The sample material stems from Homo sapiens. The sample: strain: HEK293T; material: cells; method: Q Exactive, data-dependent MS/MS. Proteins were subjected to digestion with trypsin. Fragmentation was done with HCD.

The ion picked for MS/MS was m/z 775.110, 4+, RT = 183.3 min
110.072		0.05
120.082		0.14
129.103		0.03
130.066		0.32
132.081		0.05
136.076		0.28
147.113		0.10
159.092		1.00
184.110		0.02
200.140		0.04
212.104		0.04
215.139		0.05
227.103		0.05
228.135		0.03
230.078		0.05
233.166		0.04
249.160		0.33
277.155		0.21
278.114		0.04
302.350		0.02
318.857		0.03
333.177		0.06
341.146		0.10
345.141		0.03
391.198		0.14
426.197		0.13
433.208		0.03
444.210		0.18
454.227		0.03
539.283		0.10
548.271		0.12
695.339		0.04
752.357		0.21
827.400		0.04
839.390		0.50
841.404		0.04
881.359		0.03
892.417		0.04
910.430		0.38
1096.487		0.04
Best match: LYNPENIYLSEHGGGAGNNWASGFSQGEK via the M+1 peak
Probability: 0.90
Formula: C136H194N38O46
Monoisotopic mass: 3095.4009 Da
Explained intensity: 88%
Bonds covered: 9 of 28
Peaks accounted for: 110.072 -> imm H, 120.082 -> imm F, 129.103 -> y1-18, 130.066 -> y2-17^2, 136.076 -> imm Y, 147.113 -> y1, 159.092 -> imm W, 184.110 -> int. NP-28, 200.140 -> int. NI-28, 212.104 -> int. NP, 227.103 -> int. PE, 228.135 -> int. NI, 249.160 -> a2, 277.155 -> b2, 278.114 -> int. YN, 333.177 -> y3, 341.146 -> int. NPE, 391.198 -> b3, 444.210 -> y4-17, 454.227 -> int. PENI, 548.271 -> y5, 695.339 -> y6, 752.357 -> y7, 827.400 -> b7-17, 839.390 -> y8, 892.417 -> y9-18, 910.430 -> y9